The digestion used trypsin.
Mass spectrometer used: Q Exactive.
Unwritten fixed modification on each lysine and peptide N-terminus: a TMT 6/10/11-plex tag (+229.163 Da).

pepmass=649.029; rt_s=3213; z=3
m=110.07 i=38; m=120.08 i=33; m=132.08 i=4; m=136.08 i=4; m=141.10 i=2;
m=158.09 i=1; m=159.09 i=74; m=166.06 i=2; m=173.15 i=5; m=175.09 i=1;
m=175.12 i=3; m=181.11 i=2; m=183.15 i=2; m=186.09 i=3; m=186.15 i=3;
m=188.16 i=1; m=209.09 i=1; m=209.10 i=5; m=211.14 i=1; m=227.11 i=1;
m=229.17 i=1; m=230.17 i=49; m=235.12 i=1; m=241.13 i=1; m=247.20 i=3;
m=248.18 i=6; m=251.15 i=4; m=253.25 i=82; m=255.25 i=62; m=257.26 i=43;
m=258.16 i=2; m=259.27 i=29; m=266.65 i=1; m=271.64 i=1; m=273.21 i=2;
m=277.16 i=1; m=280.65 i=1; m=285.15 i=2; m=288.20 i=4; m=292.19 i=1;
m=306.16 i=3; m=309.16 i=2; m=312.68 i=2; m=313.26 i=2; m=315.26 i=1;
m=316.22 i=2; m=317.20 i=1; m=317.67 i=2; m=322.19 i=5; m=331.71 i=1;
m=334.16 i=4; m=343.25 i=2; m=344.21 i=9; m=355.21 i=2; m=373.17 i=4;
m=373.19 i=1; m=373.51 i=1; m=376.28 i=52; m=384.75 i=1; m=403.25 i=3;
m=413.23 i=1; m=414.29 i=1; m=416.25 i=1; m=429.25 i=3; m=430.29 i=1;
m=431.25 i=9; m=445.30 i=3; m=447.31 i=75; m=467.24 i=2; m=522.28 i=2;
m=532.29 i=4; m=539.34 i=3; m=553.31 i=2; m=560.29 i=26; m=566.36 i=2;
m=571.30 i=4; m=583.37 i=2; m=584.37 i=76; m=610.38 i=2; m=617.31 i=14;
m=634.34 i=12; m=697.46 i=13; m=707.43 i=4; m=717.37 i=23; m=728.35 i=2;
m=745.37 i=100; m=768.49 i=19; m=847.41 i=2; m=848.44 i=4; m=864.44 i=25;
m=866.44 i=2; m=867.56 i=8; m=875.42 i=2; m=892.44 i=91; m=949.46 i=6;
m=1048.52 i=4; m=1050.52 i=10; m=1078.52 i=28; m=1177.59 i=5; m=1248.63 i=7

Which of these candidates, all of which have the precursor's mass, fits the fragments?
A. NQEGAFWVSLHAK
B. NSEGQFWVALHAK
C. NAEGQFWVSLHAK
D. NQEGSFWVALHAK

B, that is, NSEGQFWVALHAK. Series b and y, matched ions: 6 for A, 16 for B, 6 for C and 13 for D.

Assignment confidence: confident, 99%
Marked peaks:
ion	m/z
imm H	110.07
imm F	120.08
GQ-28 internal	158.09
imm W	159.09
HA-28 internal	181.11
GQ internal	186.09
HA internal	209.10
intact tag	230.17
LH internal	251.15
FW-28 internal	306.16
a1	316.22
ALH internal	322.19
FW internal	334.16
b1	344.21
y1	376.28
y5^2	384.75
a2	403.25
b2-18	413.23
y2-17	430.29
b2	431.25
y2	447.31
a3	532.29
b3	560.29
y3-18	566.36
y3	584.37
b4	617.31
y4	697.46
a5	717.37
b5-17	728.35
b5	745.37
y5	768.49
a6	864.44
y6	867.56
b6	892.44
a7	1050.52
b7	1078.52
b8	1177.59
b9	1248.63